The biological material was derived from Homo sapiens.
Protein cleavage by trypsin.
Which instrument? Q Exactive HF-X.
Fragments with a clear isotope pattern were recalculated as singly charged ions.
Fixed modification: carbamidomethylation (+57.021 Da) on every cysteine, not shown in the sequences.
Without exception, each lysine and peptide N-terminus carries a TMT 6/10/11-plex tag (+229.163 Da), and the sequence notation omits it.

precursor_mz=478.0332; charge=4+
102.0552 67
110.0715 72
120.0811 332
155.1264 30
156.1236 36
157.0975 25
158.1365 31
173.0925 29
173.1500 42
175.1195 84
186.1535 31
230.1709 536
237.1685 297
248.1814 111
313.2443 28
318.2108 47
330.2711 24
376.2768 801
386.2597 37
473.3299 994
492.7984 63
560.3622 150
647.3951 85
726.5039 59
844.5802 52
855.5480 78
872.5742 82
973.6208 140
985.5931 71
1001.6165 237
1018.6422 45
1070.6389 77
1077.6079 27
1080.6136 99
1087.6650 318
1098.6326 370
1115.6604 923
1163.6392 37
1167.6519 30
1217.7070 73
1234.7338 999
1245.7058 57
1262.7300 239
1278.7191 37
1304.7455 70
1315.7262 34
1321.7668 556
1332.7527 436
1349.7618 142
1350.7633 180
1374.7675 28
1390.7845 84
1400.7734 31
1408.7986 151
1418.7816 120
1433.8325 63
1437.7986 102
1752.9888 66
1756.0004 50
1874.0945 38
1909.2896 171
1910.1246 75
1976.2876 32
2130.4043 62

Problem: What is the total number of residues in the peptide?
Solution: 10 residues long.

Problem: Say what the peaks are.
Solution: {"376.2768": "y1", "473.3299": "y2", "237.1685": "y2 2+", "560.3622": "y3", "647.3951": "y4", "872.5742": "b3", "1001.6165": "b4", "1115.6604": "b5", "1262.7300": "b6", "1349.7618": "b7", "726.5039": "b2-NH3", "855.5480": "b3-NH3", "492.7984": "b4-NH3 2+", "1098.6326": "b5-NH3", "1245.7058": "b6-NH3", "1418.7816": "b8-H2O", "844.5802": "a3", "973.6208": "a4", "1087.6650": "a5", "1234.7338": "a6", "1321.7668": "a7", "102.0552": "immonium E", "120.0811": "immonium F", "230.1709": "whole tag", "1350.7633": "b7 isotope"}

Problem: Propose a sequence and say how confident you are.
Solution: RKEENFSSPK (confidence 0.99)

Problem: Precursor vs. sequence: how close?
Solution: That is an error of 0.0 ppm, since the calculated m/z is 478.0332.

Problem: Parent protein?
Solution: Structural maintenance of chromosomes protein 6 (SMC6, Q96SB8), residues 4 to 13.

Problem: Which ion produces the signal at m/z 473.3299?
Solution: The ion at m/z 473.3299 is y2, corresponding to the last 2 residues (PK), charge 1+.